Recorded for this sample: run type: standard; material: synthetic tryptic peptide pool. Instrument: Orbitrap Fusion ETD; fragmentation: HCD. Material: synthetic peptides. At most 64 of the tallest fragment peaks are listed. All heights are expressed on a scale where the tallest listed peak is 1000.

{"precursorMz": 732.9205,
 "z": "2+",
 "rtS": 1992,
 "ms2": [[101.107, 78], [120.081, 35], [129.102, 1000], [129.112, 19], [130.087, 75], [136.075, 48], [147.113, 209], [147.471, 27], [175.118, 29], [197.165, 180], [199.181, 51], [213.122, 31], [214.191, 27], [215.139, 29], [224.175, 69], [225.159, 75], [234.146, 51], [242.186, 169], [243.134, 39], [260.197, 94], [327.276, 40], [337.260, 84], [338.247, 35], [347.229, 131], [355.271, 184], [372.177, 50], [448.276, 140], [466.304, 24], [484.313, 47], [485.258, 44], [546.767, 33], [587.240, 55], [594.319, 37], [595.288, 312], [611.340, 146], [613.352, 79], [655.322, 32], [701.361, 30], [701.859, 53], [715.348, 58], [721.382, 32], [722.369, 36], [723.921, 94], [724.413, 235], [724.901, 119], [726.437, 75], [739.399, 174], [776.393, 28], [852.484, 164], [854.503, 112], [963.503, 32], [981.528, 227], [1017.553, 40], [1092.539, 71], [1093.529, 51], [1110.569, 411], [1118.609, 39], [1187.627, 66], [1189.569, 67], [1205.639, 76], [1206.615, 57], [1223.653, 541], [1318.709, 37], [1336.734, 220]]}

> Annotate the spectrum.
m/z 147.113: y1+
m/z 260.197: y2+
m/z 347.229: y3+
m/z 448.276: y4+
m/z 611.340: y5+
m/z 739.399: y6+
m/z 852.484: y7+
m/z 981.528: y8+
m/z 1110.569: y9+
m/z 1223.653: y10+
m/z 1336.734: y11+
m/z 242.186: b2+
m/z 355.271: b3+
m/z 484.313: b4+
m/z 613.352: b5+
m/z 726.437: b6+
m/z 854.503: b7+
m/z 1017.553: b8+
m/z 1118.609: b9+
m/z 1205.639: b10+
m/z 129.102: y1-H2O+
m/z 130.087: y1-NH3+
m/z 594.319: y5-NH3+
m/z 721.382: y6-H2O+
m/z 722.369: y6-NH3+
m/z 1206.615: y10-NH3+
m/z 224.175: b2-H2O+
m/z 225.159: b2-NH3+
m/z 337.260: b3-H2O+
m/z 338.247: b3-NH3+
m/z 466.304: b4-H2O+
m/z 1187.627: b10-H2O+
m/z 101.107: a1+
m/z 214.191: a2+
m/z 327.276: a3+
m/z 723.921: parent-H2O++
m/z 724.413: parent-NH3++
m/z 215.139: internal IE-CO
m/z 243.134: internal IE
m/z 372.177: internal IEE
m/z 485.258: internal LIEE
m/z 136.075: Y immonium

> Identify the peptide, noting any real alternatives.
{"KLIEEIQYTSIK": "99%"}

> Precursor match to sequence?
+2.0 ppm, based on a calculated m/z of 732.9190.

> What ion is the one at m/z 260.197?
m/z 260.197 is due to y2+, that is, the last 2 residues (IK), charge 1+.

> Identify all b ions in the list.
b2, b3, b4, b5, b6, b7, b8, b9 and b10.

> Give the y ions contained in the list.
y1, y2, y3, y4, y5, y6, y7, y8, y9, y10 and y11.